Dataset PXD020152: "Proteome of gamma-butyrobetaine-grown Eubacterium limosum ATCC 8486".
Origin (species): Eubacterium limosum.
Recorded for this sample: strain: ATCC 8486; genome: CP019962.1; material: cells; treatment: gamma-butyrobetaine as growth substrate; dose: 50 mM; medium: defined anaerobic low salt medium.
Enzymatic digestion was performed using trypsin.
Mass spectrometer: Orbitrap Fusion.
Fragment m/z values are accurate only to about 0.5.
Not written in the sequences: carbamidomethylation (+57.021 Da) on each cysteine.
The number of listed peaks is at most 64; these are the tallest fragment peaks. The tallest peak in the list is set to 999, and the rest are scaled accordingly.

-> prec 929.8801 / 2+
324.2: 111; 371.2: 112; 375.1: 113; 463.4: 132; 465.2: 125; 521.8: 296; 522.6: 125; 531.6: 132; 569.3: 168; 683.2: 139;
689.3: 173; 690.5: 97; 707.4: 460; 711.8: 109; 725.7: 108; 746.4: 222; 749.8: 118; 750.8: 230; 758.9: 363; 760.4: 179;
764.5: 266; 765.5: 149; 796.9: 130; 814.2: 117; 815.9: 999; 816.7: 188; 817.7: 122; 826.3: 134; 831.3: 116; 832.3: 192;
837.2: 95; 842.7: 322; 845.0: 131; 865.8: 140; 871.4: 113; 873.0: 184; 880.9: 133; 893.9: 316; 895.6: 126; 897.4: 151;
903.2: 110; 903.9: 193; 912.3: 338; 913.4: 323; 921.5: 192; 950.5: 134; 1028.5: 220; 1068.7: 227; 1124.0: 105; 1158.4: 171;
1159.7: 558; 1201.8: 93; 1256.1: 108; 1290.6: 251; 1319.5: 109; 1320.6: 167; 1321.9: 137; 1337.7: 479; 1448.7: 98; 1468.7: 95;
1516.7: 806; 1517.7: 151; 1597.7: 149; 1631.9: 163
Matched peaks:
913.4	y7
1028.5	y8 +D
1159.7	y9 +M
1290.6	y10 +M
1516.7	y12 +PE
758.9	y12++
815.9	y13++ +N
569.3	b5
831.3	b7 +MM
1337.7	b11
1468.7	b12 +M
1597.7	b13 +E
683.2	b6-NH3
1320.6	b11-NH3
1517.7	y12 isotope
Sequence: DINPEMMDEYVMEDK
Conf.: high
Mods: none
Elemental formula: C77H119N17O30S3
Backbone bonds with an ion: 9 of 14
Protein: Uncharacterized protein (B2M23_10165, A0AAC9QUF8)
Location: 44-58
Protein's organism: Eubacterium limosum
Observed mass: 1857.746 Da